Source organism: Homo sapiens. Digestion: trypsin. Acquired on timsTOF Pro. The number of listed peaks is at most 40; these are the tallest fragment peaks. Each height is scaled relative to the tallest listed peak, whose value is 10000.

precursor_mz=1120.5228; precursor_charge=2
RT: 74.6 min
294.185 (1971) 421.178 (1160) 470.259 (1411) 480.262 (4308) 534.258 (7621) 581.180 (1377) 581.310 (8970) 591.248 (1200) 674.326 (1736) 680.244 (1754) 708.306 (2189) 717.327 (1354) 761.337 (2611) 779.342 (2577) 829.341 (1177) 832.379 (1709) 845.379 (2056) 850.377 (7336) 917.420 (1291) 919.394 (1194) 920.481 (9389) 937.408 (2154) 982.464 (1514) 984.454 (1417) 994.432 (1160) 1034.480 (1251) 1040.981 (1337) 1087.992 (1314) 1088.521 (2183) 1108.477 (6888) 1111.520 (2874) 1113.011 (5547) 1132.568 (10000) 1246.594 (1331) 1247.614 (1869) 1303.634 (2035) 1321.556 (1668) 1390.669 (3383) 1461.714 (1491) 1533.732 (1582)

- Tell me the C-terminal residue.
  Lysine, symbol K.

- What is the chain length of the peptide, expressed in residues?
  20 residues long.

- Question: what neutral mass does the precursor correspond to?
  With 1.00728 as the proton mass, (m/z − 1.00728) × 2 = 2239.031 Da.

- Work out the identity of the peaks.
  294.185 is y2, 480.262 is y3, 581.310 is y4, 920.481 is y7, 1132.568 is y9, 1246.594 is y10, 1303.634 is y11, 1390.669 is y12, 1461.714 is y13, 1034.480 is y18++, 421.178 is b4, 534.258 is b5, 708.306 is b6, 779.342 is b7, 850.377 is b8, 937.408 is b9, 994.432 is b10, 1108.477 is b11, 845.379 is y15-NH3++, 470.259 is b5-CH4SO, 761.337 is b7-H2O, 832.379 is b8-H2O, 919.394 is b9-H2O, 1088.521 is parent-CH4SO++, 1111.520 is parent-H2O++

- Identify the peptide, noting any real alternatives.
  TATM[Oxidation]LC[Propionamide]AASGNPDPEITWFK (high)